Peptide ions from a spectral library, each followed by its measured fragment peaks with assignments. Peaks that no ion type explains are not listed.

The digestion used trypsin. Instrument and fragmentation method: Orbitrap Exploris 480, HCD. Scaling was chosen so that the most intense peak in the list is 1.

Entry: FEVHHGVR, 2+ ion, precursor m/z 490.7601
468.271=1.000 "y4"
605.330=0.788 "y5"
303.168=0.599 "y5²⁺"
277.120=0.566 "b2"
704.398=0.535 "y6"
352.703=0.464 "y6²⁺"
120.081=0.424 "imm(F)"
331.210=0.377 "y3"
249.125=0.368 "a2"
110.072=0.360 "imm(H)"
417.225=0.214 "y7²⁺"
175.120=0.195 "y1"
408.220=0.161 "y7-H2O²⁺"
481.754=0.140 "parent-H2O²⁺"
833.441=0.136 "y7"
513.248=0.129 "b4"
237.136=0.125 "int VH"
485.254=0.125 "a4"
451.244=0.080 "y4-NH3"
622.312=0.073 "a5"
234.639=0.063 "y4²⁺"
209.141=0.048 "int VH-CO"
806.400=0.045 "b7"
650.305=0.044 "b5"
275.126=0.043 "int HH"
588.307=0.036 "y5-NH3"
366.178=0.030 "int EVH"
707.334=0.029 "b6"
274.190=0.028 "y2"
102.056=0.026 "imm(E)"
687.374=0.025 "y6-NH3"
376.190=0.024 "b3"
778.407=0.021 "a7"
374.196=0.018 "int VHH"
348.170=0.017 "int EVH-H2O"
358.178=0.015 "b3-H2O"
431.219=0.014 "int VHHG"
314.187=0.014 "y3-NH3"
158.094=0.013 "y1-NH3"
Est. probability: 0.99

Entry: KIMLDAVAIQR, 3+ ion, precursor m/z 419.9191
487.300=1.000 "y4"
175.120=0.522 "y1"
416.262=0.479 "y3"
672.377=0.402 "b6"
583.322=0.290 "b5-H2O"
303.179=0.204 "y2"
Est. probability: 0.99

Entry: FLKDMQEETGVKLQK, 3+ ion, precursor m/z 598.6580
129.103=1.000 "y1-H2O"
120.081=0.686 "imm(F)"
767.405=0.487 "y13²⁺"
233.166=0.472 "a2"
147.114=0.297 "y1"
773.494=0.277 "y7"
102.056=0.260 "imm(E)"
672.446=0.217 "y6"
703.359=0.176 "y12²⁺"
130.087=0.167 "y1-NH3"
763.388=0.145 "b6"
511.938=0.140 "y13³⁺"
387.249=0.140 "y7²⁺"
902.540=0.132 "y8"
758.407=0.122 "y13-H2O²⁺"
516.359=0.121 "y4"
823.949=0.120 "y14²⁺"
261.160=0.111 "b2"
388.258=0.110 "y3"
1031.578=0.108 "y9"
758.888=0.103 "y13-NH3²⁺"
592.651=0.092 "parent-H2O³⁺"
892.419=0.091 "b7"
1021.477=0.088 "b8"
101.072=0.088 "imm(Q)"
549.631=0.084 "y14³⁺"
635.324=0.072 "b5"
571.814=0.069 "y10-NH3²⁺"
694.845=0.068 "b12-H2O²⁺"
Est. probability: 0.99

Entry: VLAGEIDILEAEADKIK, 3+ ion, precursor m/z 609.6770
185.166=1.000 "a2"
1016.565=0.544 "y9"
807.937=0.436 "y15²⁺"
903.490=0.425 "y8"
213.161=0.414 "b2"
129.103=0.351 "y1-H2O"
1244.685=0.329 "y11"
258.110=0.316 "int AGE"
774.437=0.271 "y7"
147.114=0.172 "y1"
1129.664=0.172 "y10"
772.421=0.165 "y14²⁺"
215.141=0.138 "int EI-CO"
703.397=0.119 "y6"
574.359=0.115 "y5"
102.056=0.107 "imm(E)"
343.201=0.105 "y6-H2O²⁺"
371.195=0.102 "int LAGE"
679.389=0.086 "y12²⁺"
243.135=0.083 "int EI"
101.071=0.075 "int AG-CO"
864.476=0.070 "y16²⁺"
300.158=0.069 "int GEI"
129.067=0.066 "int AG"
388.295=0.065 "y3"
187.072=0.064 "int GE"
885.481=0.060 "y8-H2O"
284.199=0.058 "b3"
415.185=0.058 "int GEID"
798.925=0.057 "y15-H2O²⁺"
503.322=0.055 "y4"
229.121=0.054 "int ID"
260.198=0.047 "y2"
Est. probability: 0.99

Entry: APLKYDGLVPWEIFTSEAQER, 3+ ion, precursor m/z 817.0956
957.544=1.000 "b9"
967.453=0.899 "y8"
413.184=0.717 "int PWE"
820.383=0.653 "y7"
1080.535=0.501 "y9"
719.330=0.471 "y6"
284.138=0.392 "int PW"
858.477=0.376 "b8"
632.307=0.236 "y5"
746.862=0.209 "y12²⁺"
136.077=0.200 "imm(Y)"
256.146=0.200 "int PW-CO"
526.268=0.186 "int PWEI"
503.266=0.183 "y4"
120.082=0.178 "imm(F)"
685.365=0.172 "b12²⁺"
175.120=0.166 "y1"
676.365=0.137 "b12-H2O²⁺"
Est. probability: 0.90